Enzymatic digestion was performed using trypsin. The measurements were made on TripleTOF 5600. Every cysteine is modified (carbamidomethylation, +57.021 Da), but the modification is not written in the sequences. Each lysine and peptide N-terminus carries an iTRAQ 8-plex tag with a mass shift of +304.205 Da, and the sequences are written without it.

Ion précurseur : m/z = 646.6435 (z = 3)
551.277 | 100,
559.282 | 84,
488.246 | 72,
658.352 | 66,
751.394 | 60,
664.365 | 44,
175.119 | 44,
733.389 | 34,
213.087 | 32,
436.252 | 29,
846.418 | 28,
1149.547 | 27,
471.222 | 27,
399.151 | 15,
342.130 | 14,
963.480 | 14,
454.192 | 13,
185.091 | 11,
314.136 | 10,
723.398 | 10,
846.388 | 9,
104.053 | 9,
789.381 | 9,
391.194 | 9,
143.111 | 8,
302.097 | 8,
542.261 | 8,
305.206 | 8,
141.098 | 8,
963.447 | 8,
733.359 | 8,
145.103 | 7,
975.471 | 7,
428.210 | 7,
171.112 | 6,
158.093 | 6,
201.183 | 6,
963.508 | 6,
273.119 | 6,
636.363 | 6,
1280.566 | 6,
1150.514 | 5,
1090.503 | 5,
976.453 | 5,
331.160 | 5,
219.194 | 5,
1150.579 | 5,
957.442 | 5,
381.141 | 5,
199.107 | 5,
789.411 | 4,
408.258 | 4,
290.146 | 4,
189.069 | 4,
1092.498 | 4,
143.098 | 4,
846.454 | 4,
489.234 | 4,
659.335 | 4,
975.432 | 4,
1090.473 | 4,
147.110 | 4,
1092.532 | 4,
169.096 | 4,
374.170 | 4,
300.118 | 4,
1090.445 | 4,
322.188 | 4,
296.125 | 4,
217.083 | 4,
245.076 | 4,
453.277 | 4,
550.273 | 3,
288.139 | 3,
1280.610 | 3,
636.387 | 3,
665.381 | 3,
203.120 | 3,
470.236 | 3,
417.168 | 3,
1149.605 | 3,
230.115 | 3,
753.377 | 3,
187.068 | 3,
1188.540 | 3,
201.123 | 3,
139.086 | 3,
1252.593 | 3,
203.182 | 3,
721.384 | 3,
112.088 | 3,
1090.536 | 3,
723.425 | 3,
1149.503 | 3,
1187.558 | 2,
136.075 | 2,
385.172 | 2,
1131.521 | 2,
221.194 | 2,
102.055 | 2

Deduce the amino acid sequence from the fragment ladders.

For precursor m/z 646.6435 and charge 3+: neutral mass 1936.909 Da.

y series, read from the C-terminus, beginning at water plus a proton (19.018):
y1 175.119: +156.101 = R
y2 290.146: +115.027 = D
y3 391.194: +101.048 = T
y4 488.246: +97.052 = P
y5 559.282: +71.036 = A
y6 658.352: +99.070 = V
y7 789.381: +131.029 = M
y8 846.418: +57.037 = G
y9 975.471: +129.053 = E
y11 1187.558: +212.087 = a gap that may be D + P (this step gives no order)
Gap between the last y ion and the whole peptide (MH+): 750.36 = an unread stretch

The b series is read from the N-terminus and starts from a proton (1.007):
b1 436.252: +435.245 = M with the terminal +304.21
b2 551.277: +115.025 = D
b3 664.365: +113.088 = L/I
b4 751.394: +87.029 = S
b6 963.480: +212.086 = a gap that may be D + P (this step gives no order)
b7 1092.532: +129.052 = E
b8 1149.547: +57.015 = G

So far the sequence reads MDLS<212.086>EGMVAPTDR, with masses in place of the unread parts. Read L as L or I.

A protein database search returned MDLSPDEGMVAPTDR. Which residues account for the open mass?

The gap of 212.086 is PD, calculated 212.080.
Calculated mass 1936.918 Da; observed 1936.909 Da.

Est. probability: 0.99
Ion assignments: 102.06 immonium E | 104.05 immonium M | 112.09 immonium R-NH3 | 158.09 y1-NH3 | 169.10 internal-AP | 171.11 internal-VA | 175.12 y1 | 185.09 internal-SP | 189.07 internal-GM | 199.11 internal-PT | 201.12 internal-LS | 213.09 internal-PD | 217.08 internal-TD | 245.08 internal-DE | 273.12 y2-NH3 | 288.14 internal-GMV | 290.15 y2 | 296.13 internal-PTD-H2O | 300.12 internal-SPD | 302.10 internal-DEG | 314.14 internal-PTD | 342.13 internal-PDE | 374.17 y3-NH3 | 385.17 internal-APTD | 391.19 y3 | 399.15 internal-PDEG | 408.26 a1 | 436.25 b1 | 470.24 y4-H2O | 471.22 y4-NH3 | 488.25 y4 | 542.26 y5-NH3 | 551.28 b2 | 559.28 y5 | 636.36 a3 | 658.35 y6 | 664.37 b3 | 723.40 a4 | 733.39 b4-H2O | 751.39 b4 | 789.38 y7 | 846.42 y8 | 957.44 y9-H2O | 963.48 b6 | 975.47 y9 | 1090.47 y10 | 1092.53 b7 | 1131.52 b8-H2O | 1149.55 b8 | 1187.56 y11 | 1252.59 a9 | 1280.57 b9